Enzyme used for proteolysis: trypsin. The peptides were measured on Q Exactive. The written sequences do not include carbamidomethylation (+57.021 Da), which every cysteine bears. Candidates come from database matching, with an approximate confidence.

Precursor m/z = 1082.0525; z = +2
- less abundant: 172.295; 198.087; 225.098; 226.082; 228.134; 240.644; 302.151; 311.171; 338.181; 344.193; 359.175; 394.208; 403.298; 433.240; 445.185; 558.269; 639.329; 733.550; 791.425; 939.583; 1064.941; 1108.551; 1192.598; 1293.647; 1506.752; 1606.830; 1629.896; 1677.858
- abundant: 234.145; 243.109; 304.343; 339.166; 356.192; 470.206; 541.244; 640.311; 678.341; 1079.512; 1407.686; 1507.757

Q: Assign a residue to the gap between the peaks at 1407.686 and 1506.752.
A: Subtraction gives 99.066, which matches the residue mass of valine (V) (99.068).

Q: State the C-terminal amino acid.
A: Lysine (K)

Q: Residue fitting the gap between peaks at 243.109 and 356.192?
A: Difference 113.083, in line with leucine or isoleucine (L/I) (residue mass 113.084).

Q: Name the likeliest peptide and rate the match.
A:
1. QNIMAVVNTICQLGSTAQSK (prob. 99%)

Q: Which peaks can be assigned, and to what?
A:
ion	m/z
b2	243.109
y7	678.341
b3	356.192
b5-NH3	541.244
y13	1407.686
b3-NH3	339.166
b4-NH3	470.206
b6-NH3	640.311
y2	234.145
y10	1079.512
y11	1192.598
y8	791.425
b2-H2O	225.098
b3-H2O	338.181
b2-NH3	226.082
y14	1506.752
internal NIM	359.175
internal NI	228.134
b5	558.269
y3-H2O	344.193
y4	433.240
y12	1293.647
b6-H2O	639.329
internal MAV	302.151